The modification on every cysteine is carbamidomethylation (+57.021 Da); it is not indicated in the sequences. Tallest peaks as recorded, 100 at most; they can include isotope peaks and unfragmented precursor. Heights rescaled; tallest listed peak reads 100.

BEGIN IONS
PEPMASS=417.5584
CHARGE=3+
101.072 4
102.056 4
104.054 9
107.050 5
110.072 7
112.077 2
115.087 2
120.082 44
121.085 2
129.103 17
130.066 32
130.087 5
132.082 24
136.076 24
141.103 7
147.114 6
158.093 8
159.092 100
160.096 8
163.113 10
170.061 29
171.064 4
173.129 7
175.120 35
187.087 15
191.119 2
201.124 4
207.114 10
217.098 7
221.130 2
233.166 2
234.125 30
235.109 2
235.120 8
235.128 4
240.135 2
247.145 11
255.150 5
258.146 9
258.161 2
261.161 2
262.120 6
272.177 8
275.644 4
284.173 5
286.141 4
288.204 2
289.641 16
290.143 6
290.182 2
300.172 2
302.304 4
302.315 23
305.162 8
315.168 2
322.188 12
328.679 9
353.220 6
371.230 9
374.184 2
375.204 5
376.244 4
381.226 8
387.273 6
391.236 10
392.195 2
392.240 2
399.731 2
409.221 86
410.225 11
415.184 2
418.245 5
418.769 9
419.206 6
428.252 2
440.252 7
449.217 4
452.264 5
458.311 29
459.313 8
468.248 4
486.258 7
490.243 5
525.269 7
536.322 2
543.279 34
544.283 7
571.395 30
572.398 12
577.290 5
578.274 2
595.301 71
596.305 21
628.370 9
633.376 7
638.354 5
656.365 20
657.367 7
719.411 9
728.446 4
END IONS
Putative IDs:
1) KELDGLWSFR [99%]
Modified residues: none
Formula: C58H87N15O16
Calculated monoisotopic mass: 1249.6455 Da
Intensity explained: 54%
Bonds covered: 8 of 9
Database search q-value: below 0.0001
From protein: Beta-glucuronidase (GUSB, A3KMY8)
Precursor neutral mass: 1249.653 Da
Explained peaks:
102.056,imm(E)
120.082,imm(F)
121.085,imm(F) iso1
158.093,y1-NH3
159.092,imm(W)
160.096,imm(W) iso1
175.120,y1
207.114,int SF-CO
217.098,int SF-H2O
235.109,int SF
235.120,b4-NH3^2+
240.135,b2-H2O
258.146,b2
272.177,int LW-CO
286.141,int LDG
289.641,y4-NH3^2+
290.143,y4-NH3^2+ iso1
300.172,int LW
305.162,y2-NH3
322.188,y2
353.220,b3-H2O
371.230,b3
392.195,y3-NH3
409.221,y3
410.225,y3 iso1
415.184,int ELDG
468.248,b4-H2O
486.258,b4
525.269,b5-H2O
543.279,b5
544.283,b5 iso1
577.290,y4-H2O
578.274,y4-NH3
595.301,y4
596.305,y4 iso1
628.370,a6
638.354,b6-H2O
656.365,b6
657.367,b6 iso1

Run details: The origin of the sample is Bos taurus. Recorded for this sample: material: in vitro matured oocytes (pool of 200). Protease for the digest: trypsin. The mass spectrometer was Q Exactive.